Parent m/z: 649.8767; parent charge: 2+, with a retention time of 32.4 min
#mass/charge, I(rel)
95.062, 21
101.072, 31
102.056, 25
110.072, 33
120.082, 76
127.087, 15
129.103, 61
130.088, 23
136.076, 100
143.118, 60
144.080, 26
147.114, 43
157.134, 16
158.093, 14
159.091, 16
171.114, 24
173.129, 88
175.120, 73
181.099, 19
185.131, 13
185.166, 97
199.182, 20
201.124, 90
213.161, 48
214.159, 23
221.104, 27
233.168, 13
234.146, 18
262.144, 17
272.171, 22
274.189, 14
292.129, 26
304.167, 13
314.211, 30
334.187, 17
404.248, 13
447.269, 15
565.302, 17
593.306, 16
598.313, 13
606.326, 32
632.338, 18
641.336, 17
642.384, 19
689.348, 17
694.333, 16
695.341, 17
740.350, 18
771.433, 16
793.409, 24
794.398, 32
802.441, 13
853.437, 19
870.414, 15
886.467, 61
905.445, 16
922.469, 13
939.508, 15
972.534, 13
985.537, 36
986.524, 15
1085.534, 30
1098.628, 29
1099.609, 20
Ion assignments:
y_1	175.120
y_2	272.171
y_6	642.384
y_7	771.433
y_8	886.467
y_9	985.537
y_10	1098.628
b_2	201.124
b_3	314.211
y_1-NH3	158.093
a_2	173.129
immonium E	102.056
Suggested sequence: TVLVS(fo)EGIVTPR, probability 85%
Modified residues: formylation on S5 | Formula: C57H99N15O19 | Mass error: +11.3 ppm | Bonds covered: 7 of 11 | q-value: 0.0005 | Source protein: Low-density lipoprotein receptor-related protein 2 (LRP2, P98164) | Protein's organism: Homo sapiens | Order taken from the database: T1-V2, G7-T10

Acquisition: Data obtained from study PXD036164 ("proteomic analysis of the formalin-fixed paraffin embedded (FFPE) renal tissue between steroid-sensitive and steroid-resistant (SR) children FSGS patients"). Origin (species): Homo sapiens. Sample conditions: material: kidney biopsy, formalin-fixed paraffin-embedded; clinical group: focal segmental glomerulosclerosis (children). Proteins were proteolysed with trypsin. Measured on Q Exactive HF (HCD).